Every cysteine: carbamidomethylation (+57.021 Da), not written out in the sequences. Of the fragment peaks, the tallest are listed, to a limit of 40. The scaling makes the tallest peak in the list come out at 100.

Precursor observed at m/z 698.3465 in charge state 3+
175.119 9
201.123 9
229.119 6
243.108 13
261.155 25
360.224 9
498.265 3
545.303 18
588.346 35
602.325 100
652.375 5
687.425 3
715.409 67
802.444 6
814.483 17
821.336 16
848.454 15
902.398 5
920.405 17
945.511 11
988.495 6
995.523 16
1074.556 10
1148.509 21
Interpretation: VTDAATM[Oxidation]DVVEMVLGGQVNK
Posterior probability: 0.80
Other candidates: VTDSATMDVVEMVLGGQVNK [0.10]
The evidence is split between these peptides.
Precursor neutral mass: 2092.018 Da
Assigned peaks, assuming the first:
201.123,b2
229.119,VE internal
243.108,GGQ internal
261.155,y2
360.224,y3
545.303,y5
602.325,y6
715.409,y7
814.483,y8
821.336,b8
902.398,b9-18
920.405,b9
945.511,y9
1074.556,y10
1148.509,b11

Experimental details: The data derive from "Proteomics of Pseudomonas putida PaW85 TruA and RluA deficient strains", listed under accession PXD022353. The sample was taken from Pseudomonas putida KT2440. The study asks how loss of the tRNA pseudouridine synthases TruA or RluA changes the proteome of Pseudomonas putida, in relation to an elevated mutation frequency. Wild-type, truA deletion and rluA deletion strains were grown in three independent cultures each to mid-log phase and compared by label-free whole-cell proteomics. Experimental condition: strain: PaW85 (KT2440 isogenic); material: whole cells; genotype: rluA deletion; medium: M9 glucose + casamino acids; time: mid-log phase. Enzyme used for proteolysis: trypsin. Data were collected on LTQ Orbitrap XL.